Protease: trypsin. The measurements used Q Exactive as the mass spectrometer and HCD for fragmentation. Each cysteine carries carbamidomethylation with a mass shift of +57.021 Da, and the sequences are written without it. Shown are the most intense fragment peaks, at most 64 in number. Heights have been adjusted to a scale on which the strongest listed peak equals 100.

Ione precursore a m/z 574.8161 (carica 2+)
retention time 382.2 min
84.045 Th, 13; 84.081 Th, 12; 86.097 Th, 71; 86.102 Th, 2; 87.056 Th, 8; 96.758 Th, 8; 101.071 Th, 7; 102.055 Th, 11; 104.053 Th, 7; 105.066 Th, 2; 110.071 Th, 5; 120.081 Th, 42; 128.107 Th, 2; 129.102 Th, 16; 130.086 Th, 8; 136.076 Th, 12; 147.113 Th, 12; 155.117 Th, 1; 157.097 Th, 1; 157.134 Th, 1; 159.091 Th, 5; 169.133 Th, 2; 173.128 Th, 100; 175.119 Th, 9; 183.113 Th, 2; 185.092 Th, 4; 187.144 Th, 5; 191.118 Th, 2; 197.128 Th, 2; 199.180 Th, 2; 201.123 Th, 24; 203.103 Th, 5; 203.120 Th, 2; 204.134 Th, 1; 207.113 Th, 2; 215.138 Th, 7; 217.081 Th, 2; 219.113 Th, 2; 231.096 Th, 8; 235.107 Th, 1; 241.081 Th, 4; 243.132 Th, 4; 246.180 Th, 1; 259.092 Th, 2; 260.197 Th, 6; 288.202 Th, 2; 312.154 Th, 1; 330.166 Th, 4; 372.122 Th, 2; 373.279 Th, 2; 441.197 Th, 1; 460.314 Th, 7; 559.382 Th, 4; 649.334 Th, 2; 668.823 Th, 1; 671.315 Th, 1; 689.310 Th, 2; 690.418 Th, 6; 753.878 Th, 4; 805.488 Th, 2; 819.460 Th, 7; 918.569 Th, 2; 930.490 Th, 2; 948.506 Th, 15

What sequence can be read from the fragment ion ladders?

For the precursor at m/z 574.8161 in charge state 2+, the neutral mass is 1147.618 Da.

y series, C-terminal end first, starting from the mass of water plus a proton (19.018):
y1 147.113: +128.095 = K
y2 260.197: +113.084 = L/I
y3 373.279: +113.082 = L/I
y4 460.314: +87.035 = S
y5 559.382: +99.068 = V
y6 690.418: +131.036 = M
y7 819.460: +129.042 = E
y8 948.506: +129.046 = E
Step from the last y ion to MH+: 200.12 = a gap, perhaps L/I + S, or T + V

The b series is read from the N-terminus and starts from a proton (1.007):
b2 201.123: +200.116 = a gap, perhaps L/I + S, or T + V
b3 330.166: +129.043 = E
b ion 689.310: +359.144 = an open gap

These singly charged ions give only part of the sequence: [gap 200.116]EEMVSLLK. L = Leu or Ile.

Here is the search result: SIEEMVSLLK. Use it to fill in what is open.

200.116 Da is SI, whose residues add up to 200.116.
Total: 1147.616 Da calculated, 1147.618 Da from the precursor.

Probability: 99%
Peak identities: 84.045 (immonium E-H2O); 84.081 (immonium K-NH3); 86.097 (immonium L/I); 102.055 (immonium E); 104.053 (immonium M); 129.102 (y1-H2O); 130.086 (y1-NH3); 147.113 (y1); 173.128 (a2); 183.113 (b2-H2O); 201.123 (b2); 215.138 (int IE-CO); 231.096 (int EE-CO); 241.081 (int EE-H2O); 243.132 (int IE); 259.092 (int EE); 260.197 (y2); 312.154 (b3-H2O); 330.166 (b3); 373.279 (y3); 441.197 (b4-H2O); 460.314 (y4); 559.382 (y5); 671.315 (b6-H2O); 689.310 (b6); 690.418 (y6); 819.460 (y7); 930.490 (y8-H2O); 948.506 (y8)